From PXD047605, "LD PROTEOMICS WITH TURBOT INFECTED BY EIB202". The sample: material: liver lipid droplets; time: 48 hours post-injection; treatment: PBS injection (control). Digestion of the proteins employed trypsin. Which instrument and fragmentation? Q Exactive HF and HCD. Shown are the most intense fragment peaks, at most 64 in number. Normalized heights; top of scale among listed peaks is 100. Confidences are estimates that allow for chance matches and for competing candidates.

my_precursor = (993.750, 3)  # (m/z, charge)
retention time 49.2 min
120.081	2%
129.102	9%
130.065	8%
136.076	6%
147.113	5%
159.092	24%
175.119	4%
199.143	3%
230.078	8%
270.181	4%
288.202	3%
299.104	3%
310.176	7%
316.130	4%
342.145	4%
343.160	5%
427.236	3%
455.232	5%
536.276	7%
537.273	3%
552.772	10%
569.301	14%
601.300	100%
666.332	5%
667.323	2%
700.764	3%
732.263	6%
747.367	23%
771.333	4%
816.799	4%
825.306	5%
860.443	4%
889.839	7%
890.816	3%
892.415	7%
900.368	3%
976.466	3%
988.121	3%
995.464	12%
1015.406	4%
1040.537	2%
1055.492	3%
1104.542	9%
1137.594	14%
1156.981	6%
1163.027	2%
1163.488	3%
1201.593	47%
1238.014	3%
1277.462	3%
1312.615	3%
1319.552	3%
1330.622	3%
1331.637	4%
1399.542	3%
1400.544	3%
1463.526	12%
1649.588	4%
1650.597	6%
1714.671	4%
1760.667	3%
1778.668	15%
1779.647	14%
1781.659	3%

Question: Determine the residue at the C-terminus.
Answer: Lysine (K)

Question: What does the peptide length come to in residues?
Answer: 24 residues.

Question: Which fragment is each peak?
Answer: y1 at 147.11 | y2 at 310.18 | y4 at 536.28 | y6 at 747.37 | y7 at 860.44 | y9 at 1104.54 | y9++ at 552.77 | y10 at 1201.59 | y10++ at 601.30 | y11 at 1330.62 | b6 at 771.33 | b7 at 900.37 | b8 at 1015.41 | b10 at 1277.46 | b12 at 1463.53 | b12++ at 732.26 | b13 at 1649.59 | b13++ at 825.31 | b14 at 1778.67 | b14++ at 889.84 | y1-H2O at 129.10 | y9-CH4SO at 1040.54 | y10-CH4SO at 1137.59 | y10-CH4SO++ at 569.30 | y11-H2O at 1312.62 | b13-NH3++ at 816.80 | b14-H2O at 1760.67 | internal-EW at 316.13 | internal-PPM[Oxidation]I at 455.23 | internal-PPM[Oxidation]IPN at 666.33 | imm Y at 136.08 | imm W at 159.09 | y11 iso1 at 1331.64 | b13 iso1 at 1650.60

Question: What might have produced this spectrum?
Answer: KPEDWDEDM[Oxidation]DGEWEPPM[Oxidation]IPNPEYK
Assignment confidence: 99%

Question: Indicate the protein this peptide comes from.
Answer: Calreticulin (calr3b, A0A8D3C1W1), residues 252 to 275; the same sequence is also encoded elsewhere (other genes: 2).

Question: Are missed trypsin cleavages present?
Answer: The peptide contains none.

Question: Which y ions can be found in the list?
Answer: y1, y2, y4, y6, y7, y9, y10 and y11.

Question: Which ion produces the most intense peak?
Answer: Ion y10++ is the peak at m/z 601.300: the last 10 residues (PPMIPNPEYK), charge 2+.